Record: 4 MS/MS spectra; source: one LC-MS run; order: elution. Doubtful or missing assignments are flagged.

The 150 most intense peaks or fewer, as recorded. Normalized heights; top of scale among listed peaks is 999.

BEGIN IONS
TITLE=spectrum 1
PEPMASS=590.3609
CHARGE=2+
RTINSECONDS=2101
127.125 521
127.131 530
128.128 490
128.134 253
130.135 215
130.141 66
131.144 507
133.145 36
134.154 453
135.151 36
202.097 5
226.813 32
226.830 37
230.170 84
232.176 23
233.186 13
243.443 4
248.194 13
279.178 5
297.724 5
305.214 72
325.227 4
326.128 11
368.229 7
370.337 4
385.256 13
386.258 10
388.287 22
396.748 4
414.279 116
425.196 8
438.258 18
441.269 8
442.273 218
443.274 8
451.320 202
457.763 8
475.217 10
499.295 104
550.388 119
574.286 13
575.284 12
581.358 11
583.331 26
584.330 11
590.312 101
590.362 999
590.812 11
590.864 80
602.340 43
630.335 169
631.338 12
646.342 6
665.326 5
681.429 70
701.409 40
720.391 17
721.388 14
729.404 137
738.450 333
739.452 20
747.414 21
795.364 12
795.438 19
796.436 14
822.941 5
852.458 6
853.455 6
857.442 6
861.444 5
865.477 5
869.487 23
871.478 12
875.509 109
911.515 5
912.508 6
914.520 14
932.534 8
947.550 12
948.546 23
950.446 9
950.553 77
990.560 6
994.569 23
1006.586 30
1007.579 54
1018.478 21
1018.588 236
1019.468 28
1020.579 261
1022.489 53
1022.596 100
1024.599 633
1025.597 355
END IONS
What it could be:
#1 [Acetyl]-MVLLVMK[TMTpro] | uncertain
#2 [Acetyl]-MVLLMVK[TMTpro] | outside chance
The peaks leave doubt about the order of one residue pair.
Fragment assignments for the leading candidate: 127.125 = tag reporter | 127.131 = tag reporter | 128.128 = tag reporter | 128.134 = tag reporter | 130.135 = tag reporter | 130.141 = tag reporter | 131.144 = tag reporter | 133.145 = tag reporter | 134.154 = tag reporter | 135.151 = tag reporter | 305.214 = tag ion | 451.320 = y1 | 499.295 = b4 | 581.358 = parent-18^2 | 590.362 = parent^2 | 590.864 = parent^2+i | 681.429 = y3 | 701.409 = a6 | 729.404 = b6

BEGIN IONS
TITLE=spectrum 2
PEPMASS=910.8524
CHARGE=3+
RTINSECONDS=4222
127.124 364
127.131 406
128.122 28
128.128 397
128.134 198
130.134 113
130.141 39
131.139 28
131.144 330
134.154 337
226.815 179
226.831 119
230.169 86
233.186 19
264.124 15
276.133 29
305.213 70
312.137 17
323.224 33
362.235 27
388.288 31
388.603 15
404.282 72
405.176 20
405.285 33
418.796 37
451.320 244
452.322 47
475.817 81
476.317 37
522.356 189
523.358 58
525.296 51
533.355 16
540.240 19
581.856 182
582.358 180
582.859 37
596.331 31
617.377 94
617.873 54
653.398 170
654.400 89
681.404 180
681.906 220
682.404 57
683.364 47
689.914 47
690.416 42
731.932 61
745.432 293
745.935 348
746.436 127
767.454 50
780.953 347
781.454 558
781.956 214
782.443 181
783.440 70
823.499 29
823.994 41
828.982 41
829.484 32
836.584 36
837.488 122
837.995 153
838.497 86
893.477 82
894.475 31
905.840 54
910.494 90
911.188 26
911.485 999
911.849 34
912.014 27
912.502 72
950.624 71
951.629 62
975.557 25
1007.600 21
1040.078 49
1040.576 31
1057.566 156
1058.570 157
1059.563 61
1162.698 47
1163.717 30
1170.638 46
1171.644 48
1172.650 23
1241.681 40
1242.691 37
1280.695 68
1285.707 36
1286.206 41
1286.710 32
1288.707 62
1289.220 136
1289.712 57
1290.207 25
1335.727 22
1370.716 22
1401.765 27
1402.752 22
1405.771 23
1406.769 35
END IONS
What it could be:
#1 [TMTpro]-VK[TMTpro]NPDAQQAIFQEMAK[TMTpro] | secure
Fragment assignments: 127.124 = tag reporter | 127.131 = tag reporter | 128.122 = tag reporter | 128.128 = tag reporter | 128.134 = tag reporter | 130.134 = tag reporter | 130.141 = tag reporter | 131.139 = tag reporter | 131.144 = tag reporter | 134.154 = tag reporter | 276.133 = int FQ | 305.213 = tag ion | 404.282 = b1 | 405.176 = int FQE | 405.285 = b1+i | 418.796 = b2^2 | 451.320 = y1 | 452.322 = y1+i | 475.817 = b3^2 | 476.317 = b3^2+i | 522.356 = y2 | 523.358 = y2+i | 540.240 = int PDAQQ | 581.856 = b5^2 | 582.358 = b5^2+i | 582.859 = b5^2+2i | 617.377 = b6^2 | 617.873 = b6^2+i | 653.398 = y3 | 654.400 = y3+i | 681.404 = b7^2 | 681.906 = b7^2+i | 682.404 = b7^2+2i | 745.432 = b8^2 | 745.935 = b8^2+i | 746.436 = b8^2+2i | 780.953 = b9^2 | 781.454 = b9^2+i | 781.956 = b9^2+2i | 782.443 = y4 | 783.440 = y4+i | 828.982 = b10-17^2 | 829.484 = b10-17^2+i | 836.584 = b2 | 837.488 = b10^2 | 837.995 = b10^2+i | 838.497 = b10^2+2i | 893.477 = y5-17 | 894.475 = y5-17+i | 950.624 = b3 | 951.629 = b3+i | 1057.566 = y6 | 1058.570 = y6+i | 1162.698 = b5 | 1170.638 = y7 | 1171.644 = y7+i | 1172.650 = y7+2i | 1241.681 = y8 | 1242.691 = y8+i

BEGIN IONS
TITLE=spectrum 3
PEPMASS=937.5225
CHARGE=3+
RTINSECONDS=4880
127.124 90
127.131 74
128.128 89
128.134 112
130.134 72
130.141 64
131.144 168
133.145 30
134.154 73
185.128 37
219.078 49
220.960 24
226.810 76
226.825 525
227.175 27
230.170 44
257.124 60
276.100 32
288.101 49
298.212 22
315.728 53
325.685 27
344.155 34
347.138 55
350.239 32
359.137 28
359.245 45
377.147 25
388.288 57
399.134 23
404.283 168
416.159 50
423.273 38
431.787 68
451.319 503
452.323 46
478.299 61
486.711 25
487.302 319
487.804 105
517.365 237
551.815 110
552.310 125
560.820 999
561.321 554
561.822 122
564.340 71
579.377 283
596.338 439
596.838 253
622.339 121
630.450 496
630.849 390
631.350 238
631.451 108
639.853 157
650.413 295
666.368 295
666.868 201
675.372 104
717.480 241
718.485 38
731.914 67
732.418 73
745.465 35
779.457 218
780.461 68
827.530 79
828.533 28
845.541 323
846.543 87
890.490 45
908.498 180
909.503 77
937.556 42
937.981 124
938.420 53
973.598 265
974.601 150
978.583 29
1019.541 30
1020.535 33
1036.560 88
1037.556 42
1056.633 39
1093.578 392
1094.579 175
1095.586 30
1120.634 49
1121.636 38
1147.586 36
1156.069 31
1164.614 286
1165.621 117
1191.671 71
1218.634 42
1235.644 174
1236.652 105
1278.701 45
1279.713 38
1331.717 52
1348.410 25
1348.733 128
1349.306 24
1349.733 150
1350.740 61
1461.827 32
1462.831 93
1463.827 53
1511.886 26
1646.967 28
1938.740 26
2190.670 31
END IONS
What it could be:
#1 [TMTpro]-VILSQQM[Oxidation]ASAIIAAGQEEAQK[TMTpro] | secure
Fragment assignments: 127.124 = tag reporter | 127.131 = tag reporter | 128.128 = tag reporter | 128.134 = tag reporter | 130.134 = tag reporter | 130.141 = tag reporter | 131.144 = tag reporter | 133.145 = tag reporter | 134.154 = tag reporter | 185.128 = int AI | 219.078 = int M[Oxidation]A | 227.175 = int IL | 257.124 = int QQ | 276.100 = int QM[Oxidation] | 298.212 = int AII | 344.155 = int SQQ | 347.138 = int QM[Oxidation]A | 377.147 = int M[Oxidation]ASA | 404.283 = b1 | 451.319 = y1 | 452.323 = y1+i | 517.365 = b2 | 579.377 = y2 | 630.450 = b3 | 631.451 = b3+i | 650.413 = y3 | 717.480 = b4 | 718.485 = b4+i | 779.457 = y4 | 780.461 = y4+i | 827.530 = b5-18 | 828.533 = b5-18+i | 845.541 = b5 | 846.543 = b5+i | 890.490 = y5-18 | 908.498 = y5 | 909.503 = y5+i | 973.598 = b6 | 974.601 = b6+i | 1036.560 = y6 | 1037.556 = y6+i | 1056.633 = b7-64 | 1093.578 = y7 | 1094.579 = y7+i | 1095.586 = y7+2i | 1120.634 = b7 | 1121.636 = b7+i | 1164.614 = y8 | 1165.621 = y8+i | 1191.671 = b8 | 1218.634 = y9-17 | 1235.644 = y9 | 1236.652 = y9+i | 1278.701 = b9 | 1279.713 = b9+i | 1331.717 = b10-18 | 1348.733 = y10 | 1349.733 = b10 | 1350.740 = b10+i | 1461.827 = y11 | 1462.831 = b11 | 1463.827 = b11+i

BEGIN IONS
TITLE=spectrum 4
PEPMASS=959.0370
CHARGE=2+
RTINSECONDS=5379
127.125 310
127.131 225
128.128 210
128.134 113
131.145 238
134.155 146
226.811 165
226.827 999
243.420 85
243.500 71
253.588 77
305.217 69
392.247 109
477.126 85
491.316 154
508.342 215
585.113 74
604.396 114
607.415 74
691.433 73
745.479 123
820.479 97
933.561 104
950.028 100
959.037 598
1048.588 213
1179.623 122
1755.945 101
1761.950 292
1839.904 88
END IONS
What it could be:
#1 [TMTpro]-SVLSELDMMVGK[TMTpro] | secure
Fragment assignments: 127.125 = tag reporter | 127.131 = tag reporter | 128.128 = tag reporter | 128.134 = tag reporter | 131.145 = tag reporter | 134.155 = tag reporter | 305.217 = tag ion | 392.247 = b1 | 491.316 = b2 | 508.342 = y2 | 604.396 = b3 | 607.415 = y3 | 691.433 = b4 | 820.479 = b5 | 933.561 = b6 | 950.028 = parent-18^2 | 959.037 = parent^2 | 1048.588 = b7 | 1179.623 = b8

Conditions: Digestion: trypsin. Which instrument? Orbitrap Fusion Lumos.